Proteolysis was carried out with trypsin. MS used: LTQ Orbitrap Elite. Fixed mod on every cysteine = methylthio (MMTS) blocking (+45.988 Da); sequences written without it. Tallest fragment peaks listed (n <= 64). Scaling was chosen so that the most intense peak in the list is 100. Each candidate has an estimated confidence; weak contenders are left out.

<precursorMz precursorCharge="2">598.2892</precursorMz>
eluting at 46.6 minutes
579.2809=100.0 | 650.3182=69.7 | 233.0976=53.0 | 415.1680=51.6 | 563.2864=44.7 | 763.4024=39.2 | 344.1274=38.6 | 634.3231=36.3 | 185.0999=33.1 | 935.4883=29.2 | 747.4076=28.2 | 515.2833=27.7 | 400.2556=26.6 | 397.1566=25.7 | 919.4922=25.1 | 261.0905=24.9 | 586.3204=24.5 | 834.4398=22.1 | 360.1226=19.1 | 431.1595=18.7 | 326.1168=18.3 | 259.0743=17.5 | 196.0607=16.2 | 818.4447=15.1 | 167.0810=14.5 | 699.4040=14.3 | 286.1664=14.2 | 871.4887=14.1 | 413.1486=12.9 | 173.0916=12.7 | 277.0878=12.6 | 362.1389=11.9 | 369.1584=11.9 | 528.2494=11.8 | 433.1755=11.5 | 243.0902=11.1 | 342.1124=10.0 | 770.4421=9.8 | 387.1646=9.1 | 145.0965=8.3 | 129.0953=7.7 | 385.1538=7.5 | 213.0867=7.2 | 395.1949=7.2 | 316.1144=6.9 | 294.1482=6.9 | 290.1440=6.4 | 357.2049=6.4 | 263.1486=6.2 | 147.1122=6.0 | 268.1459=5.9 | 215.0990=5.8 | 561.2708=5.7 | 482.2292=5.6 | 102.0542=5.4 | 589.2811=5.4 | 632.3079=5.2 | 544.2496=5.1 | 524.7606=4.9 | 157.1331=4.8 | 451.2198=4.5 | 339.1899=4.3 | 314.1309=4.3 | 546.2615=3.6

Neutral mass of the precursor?
1194.564 Da, from (m/z − 1.00728) × 2.

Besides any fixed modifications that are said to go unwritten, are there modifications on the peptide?
Yes, the peptide bears oxidation on M10.

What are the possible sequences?
EMTALAPSTM[+15.9949]K
Confidence in the match: almost certain, 99%

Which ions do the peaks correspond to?
a1+ at 102.0542; internal TA-CO at 145.0965; y1+ at 147.1122; internal TA at 173.0916; a2+ at 233.0976; b2+ at 261.0905; y5++ at 290.1440; y2+ at 294.1482; b3-H2O+ at 344.1274; b3+ at 362.1389; y3+ at 395.1949; b4-H2O+ at 415.1680; b4+ at 433.1755; y4+ at 482.2292; y5-CH4SO+ at 515.2833; y10-H2O++ at 524.7606; b5-H2O+ at 528.2494; b5+ at 546.2615; y5-H2O+ at 561.2708; y5+ at 579.2809; y6-CH4SO+ at 586.3204; parent-H2O++ at 589.2811; y6-H2O+ at 632.3079; y6+ at 650.3182; y7-CH4SO+ at 699.4040; y7+ at 763.4024; y8-CH4SO+ at 770.4421; y8+ at 834.4398; y9-CH4SO+ at 871.4887; y9+ at 935.4883

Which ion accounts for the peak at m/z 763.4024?
The peak at m/z 763.4024 belongs to y7+, i.e. the last 7 residues (LAPSTMK), charge 1+.

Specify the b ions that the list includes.
b2, b3, b4 and b5.

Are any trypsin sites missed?
No missed cleavages.